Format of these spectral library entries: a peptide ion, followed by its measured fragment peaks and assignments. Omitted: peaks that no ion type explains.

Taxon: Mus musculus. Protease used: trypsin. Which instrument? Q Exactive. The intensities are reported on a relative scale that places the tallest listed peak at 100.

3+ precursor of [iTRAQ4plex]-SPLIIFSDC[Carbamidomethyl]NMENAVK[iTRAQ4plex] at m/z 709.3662
120.081 70 F immonium
145.108 42 whole tag
291.215 100 y_1
390.284 32 y_2
442.278 64 b_3
461.320 20 y_3
527.366 21 a_4
555.362 85 b_4
575.361 21 y_4
668.447 50 b_5
704.405 15 y_5
Estimated confidence: near certain